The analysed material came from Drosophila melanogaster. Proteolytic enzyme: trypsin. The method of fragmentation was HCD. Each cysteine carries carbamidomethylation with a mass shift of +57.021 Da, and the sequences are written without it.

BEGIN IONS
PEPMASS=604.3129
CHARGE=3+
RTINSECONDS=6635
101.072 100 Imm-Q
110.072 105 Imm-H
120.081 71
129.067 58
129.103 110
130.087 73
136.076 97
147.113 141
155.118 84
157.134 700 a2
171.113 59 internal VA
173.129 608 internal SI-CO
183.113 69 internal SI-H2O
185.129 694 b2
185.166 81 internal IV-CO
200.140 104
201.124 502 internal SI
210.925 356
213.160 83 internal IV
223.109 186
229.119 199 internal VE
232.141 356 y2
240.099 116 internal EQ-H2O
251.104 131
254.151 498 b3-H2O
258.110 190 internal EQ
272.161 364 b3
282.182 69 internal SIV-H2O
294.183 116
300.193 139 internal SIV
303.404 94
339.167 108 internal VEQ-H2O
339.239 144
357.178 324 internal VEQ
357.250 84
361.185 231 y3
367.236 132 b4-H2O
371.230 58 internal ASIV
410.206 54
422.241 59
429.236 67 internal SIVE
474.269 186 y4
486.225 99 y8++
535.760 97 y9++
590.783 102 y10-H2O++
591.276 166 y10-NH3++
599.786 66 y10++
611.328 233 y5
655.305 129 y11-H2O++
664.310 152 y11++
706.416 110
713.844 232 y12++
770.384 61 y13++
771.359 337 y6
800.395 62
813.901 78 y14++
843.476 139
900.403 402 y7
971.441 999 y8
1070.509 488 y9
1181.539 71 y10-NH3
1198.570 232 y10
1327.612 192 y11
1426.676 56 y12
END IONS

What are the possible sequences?
1. LASIVEQVAECHLEGR | confident

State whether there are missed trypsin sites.
The peptide contains none.

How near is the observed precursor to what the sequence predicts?
The error is +6.9 ppm relative to the theoretical m/z of 604.3087.

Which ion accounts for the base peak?
The peak at m/z 971.441 is y8: the last 8 residues (AECHLEGR), charge 1+.